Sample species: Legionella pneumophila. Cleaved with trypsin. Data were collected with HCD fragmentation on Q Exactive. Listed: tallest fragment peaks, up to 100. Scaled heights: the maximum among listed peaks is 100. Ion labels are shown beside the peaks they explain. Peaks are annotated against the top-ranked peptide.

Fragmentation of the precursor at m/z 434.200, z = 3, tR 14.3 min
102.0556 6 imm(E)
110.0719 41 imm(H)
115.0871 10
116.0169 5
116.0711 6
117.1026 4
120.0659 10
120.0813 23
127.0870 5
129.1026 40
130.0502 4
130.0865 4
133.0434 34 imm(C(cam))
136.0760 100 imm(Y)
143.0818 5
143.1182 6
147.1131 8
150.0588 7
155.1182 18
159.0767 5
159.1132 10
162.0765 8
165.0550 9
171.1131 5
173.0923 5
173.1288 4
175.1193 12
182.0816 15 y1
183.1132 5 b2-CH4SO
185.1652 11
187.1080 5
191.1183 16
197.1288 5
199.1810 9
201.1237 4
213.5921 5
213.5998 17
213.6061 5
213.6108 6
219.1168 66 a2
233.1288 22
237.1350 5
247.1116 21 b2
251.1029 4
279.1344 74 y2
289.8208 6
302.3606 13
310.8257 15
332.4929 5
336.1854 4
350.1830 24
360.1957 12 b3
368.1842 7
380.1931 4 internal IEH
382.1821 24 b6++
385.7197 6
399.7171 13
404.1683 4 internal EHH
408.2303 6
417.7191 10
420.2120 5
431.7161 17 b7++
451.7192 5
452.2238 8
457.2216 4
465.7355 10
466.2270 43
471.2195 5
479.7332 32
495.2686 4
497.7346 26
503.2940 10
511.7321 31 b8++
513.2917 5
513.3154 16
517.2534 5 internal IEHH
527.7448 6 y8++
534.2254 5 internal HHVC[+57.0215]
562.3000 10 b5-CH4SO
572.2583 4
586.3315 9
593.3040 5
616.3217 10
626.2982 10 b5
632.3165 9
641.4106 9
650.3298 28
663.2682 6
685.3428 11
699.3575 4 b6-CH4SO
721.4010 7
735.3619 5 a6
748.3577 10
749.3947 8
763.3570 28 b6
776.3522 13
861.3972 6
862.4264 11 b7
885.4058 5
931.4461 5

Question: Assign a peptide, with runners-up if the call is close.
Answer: M[+15.9949]VIEHHVC[+57.0215]PY (confident)

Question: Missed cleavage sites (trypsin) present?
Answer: No missed sites.

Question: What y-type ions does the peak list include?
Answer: y1, y2 and y8.